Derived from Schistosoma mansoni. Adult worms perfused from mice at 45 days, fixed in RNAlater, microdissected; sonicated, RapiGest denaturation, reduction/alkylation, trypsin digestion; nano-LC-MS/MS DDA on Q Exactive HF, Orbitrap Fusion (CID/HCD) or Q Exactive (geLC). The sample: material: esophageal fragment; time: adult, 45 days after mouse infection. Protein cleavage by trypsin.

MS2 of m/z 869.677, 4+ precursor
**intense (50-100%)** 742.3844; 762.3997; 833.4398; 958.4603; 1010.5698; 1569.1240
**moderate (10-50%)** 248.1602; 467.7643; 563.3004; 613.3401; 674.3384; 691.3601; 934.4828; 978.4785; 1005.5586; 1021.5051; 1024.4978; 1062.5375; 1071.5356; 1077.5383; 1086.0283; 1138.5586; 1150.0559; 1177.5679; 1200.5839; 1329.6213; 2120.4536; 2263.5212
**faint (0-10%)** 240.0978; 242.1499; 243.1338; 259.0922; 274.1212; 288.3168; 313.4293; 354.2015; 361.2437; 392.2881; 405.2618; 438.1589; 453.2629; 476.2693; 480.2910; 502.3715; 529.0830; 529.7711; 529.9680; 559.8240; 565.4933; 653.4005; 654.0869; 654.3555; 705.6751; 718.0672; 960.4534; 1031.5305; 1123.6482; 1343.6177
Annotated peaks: none made
Suggested sequence: unassigned
Neutral mass: 3474.679 Da